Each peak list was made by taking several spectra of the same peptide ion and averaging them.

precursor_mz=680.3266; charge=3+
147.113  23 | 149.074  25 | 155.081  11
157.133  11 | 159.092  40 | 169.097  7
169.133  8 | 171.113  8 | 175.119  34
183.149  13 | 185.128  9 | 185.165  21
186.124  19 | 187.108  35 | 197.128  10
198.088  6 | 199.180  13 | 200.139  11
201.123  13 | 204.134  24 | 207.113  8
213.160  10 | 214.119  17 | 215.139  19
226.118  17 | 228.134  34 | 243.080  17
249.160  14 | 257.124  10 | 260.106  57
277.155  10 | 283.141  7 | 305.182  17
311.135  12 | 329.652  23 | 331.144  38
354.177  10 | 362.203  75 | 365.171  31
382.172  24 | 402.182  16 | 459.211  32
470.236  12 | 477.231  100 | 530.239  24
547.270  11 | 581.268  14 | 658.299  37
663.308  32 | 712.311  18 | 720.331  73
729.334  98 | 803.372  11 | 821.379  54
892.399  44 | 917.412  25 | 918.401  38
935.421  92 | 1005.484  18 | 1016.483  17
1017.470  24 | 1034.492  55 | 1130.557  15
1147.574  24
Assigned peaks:
147.113	y1 +K
204.134	y2 +G
305.182	y3 +T
362.203	y4 +G
477.231	y5 +N(+0.98)
663.308	y6 +W
720.331	y7 +G
821.379	y8 +T
935.421	y9 +N
1034.492	y10 +V
1147.574	y11 +L
260.106	b2 +MQ
331.144	b3 +A
402.182	b4 +A
530.239	b6 +GA
658.299	b7 +Q
729.334	b8 +A
892.399	b9 +Y
1005.484	b10 +L
186.124	y2-H2O
187.108	y2-NH3
803.372	y8-H2O
917.412	y9-H2O
918.401	y9-NH3
1016.483	y10-H2O
1017.470	y10-NH3
1130.557	y11-NH3
243.080	b2-NH3
712.311	b8-NH3
185.165	LV-CO internal
213.160	LV internal
214.119	VN internal
249.160	YL-CO internal
257.124	GAQ internal
277.155	YL internal
159.092	imm W
Match: MQAAGAQAYLVNTGWN(+0.98)GTGK
Conf.: 99%
Other candidates: none
Modified residues: deamidation on N16
Chemical formula: C88H135N25O29S
Calculated monoisotopic mass: 2037.9578 Da
Intensity explained: 74%
Backbone bonds with an ion: 17 of 19
Source protein: Phosphoenolpyruvate carboxykinase (ATP) (pckA, P22259)
Location: 429-448

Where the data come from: Sample organism: Escherichia coli. Method used for fragmentation: HCD.